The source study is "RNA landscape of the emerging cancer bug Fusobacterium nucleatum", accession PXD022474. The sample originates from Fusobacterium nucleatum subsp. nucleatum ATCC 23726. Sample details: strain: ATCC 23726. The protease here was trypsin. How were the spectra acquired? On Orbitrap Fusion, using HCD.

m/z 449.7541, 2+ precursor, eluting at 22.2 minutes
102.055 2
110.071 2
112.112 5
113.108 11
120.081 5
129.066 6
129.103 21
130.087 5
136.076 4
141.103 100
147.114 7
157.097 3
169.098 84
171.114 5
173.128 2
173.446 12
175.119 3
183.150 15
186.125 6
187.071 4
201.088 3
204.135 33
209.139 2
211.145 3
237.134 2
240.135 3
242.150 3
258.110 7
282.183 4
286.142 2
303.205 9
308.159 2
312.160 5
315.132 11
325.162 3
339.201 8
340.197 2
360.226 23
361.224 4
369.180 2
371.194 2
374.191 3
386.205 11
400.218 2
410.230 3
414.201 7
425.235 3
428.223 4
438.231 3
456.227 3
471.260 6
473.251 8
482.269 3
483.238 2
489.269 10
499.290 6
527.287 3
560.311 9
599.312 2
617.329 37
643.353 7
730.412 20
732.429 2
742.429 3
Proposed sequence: [Delta:H(2)C(2)]-AALGAEGVGK (highly likely, 85%)
Mods: an acetaldehyde adduct on the N-terminus | Explained intensity: 73% | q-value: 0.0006 | Protein match: L-erythro-3,5-diaminohexanoate dehydrogenase (kdd, Q8RHX3) | Position in protein: 299-308 | Organism: Fusobacterium nucleatum | Residues whose order the peaks leave open: A1-A2
Peaks accounted for: 147.114 -> y1, 204.135 -> y2, 303.205 -> y3, 360.226 -> y4, 489.269 -> y5, 560.311 -> y6, 617.329 -> y7, 730.412 -> y8, 169.098 -> b2, 282.183 -> b3, 339.201 -> b4, 129.103 -> y1-H2O, 130.087 -> y1-NH3, 186.125 -> y2-H2O, 471.260 -> y5-H2O, 599.312 -> y7-H2O, 141.103 -> a2, 129.066 -> int. GA, 157.097 -> int. GV, 171.114 -> int. LG, 187.071 -> int. EG, 201.088 -> int. AE, 242.150 -> int. ALG, 258.110 -> int. GAE, 286.142 -> int. EGV, 315.132 -> int. GAEG, 371.194 -> int. LGAE, 102.055 -> imm. E